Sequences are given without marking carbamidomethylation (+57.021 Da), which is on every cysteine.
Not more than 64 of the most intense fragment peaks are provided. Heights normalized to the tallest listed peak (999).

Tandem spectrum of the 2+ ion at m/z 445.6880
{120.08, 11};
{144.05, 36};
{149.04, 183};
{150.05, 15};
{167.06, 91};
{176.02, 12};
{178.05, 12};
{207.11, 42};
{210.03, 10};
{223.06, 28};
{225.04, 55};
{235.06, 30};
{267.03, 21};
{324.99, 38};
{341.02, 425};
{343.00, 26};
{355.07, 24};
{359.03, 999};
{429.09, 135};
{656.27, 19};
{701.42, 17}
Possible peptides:
1. SFYSSHY (prob. 55%)
2. none of these (prob. 45%)
Fragment ions:
- y5, 656.27
- a2, 207.11
- imm F, 120.08

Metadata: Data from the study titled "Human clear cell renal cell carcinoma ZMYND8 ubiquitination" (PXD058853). The sample derives from Homo sapiens. Conditions of this sample: strain: HEK293T; material: cell lysate immunoprecipitate; genotype: overexpression of tagged ZMYND8, ubiquitin and SPOP. Proteins were proteolysed with trypsin. Instrument of acquisition: LTQ Orbitrap Elite. Fragments with a clear isotope pattern were recalculated as singly charged ions.